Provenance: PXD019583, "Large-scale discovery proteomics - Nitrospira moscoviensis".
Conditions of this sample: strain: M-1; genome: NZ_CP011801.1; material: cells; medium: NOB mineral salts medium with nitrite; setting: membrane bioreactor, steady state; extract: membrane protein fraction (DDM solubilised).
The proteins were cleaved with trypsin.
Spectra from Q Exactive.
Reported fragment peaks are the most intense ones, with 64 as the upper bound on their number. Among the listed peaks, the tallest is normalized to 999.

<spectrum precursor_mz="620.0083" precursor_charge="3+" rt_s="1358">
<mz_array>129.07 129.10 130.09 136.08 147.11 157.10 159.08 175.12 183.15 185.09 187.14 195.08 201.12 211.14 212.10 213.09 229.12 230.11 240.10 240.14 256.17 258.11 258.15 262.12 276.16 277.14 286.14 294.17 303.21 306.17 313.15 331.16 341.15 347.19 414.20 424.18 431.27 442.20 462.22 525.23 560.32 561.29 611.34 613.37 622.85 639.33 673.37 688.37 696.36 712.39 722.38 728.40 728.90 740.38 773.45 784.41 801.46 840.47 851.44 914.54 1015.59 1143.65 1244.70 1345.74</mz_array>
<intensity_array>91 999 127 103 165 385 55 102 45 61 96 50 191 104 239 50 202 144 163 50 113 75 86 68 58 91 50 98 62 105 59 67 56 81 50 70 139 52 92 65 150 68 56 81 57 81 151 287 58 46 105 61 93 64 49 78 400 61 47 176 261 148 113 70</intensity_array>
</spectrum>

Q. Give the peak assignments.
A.
ion	m/z
y1	147.11
y2	303.21
y3	431.27
y4	560.32
y5	688.37
y6	801.46
y7	914.54
y8	1015.59
y9	1143.65
y10	1244.70
y10++	622.85
y11	1345.74
y11++	673.37
b2	157.10
b3	256.17
y1-NH3	130.09
y12-H2O++	728.40
y12-NH3++	728.90
a2	129.10
VE-CO internal	201.12
QT-H2O internal	212.10
VE internal	229.12
QT internal	230.11
EQ-H2O internal	240.10
EQ internal	258.11
QTT-H2O internal	313.15
QTT internal	331.16

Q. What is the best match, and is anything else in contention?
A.
1. GVVEQTTQTIIQEQRK, 99%

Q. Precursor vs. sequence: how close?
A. From the calculated m/z, 620.0058, an error of +4.0 ppm follows.

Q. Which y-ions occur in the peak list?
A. y1, y2, y3, y4, y5, y6, y7, y8, y9, y10 and y11.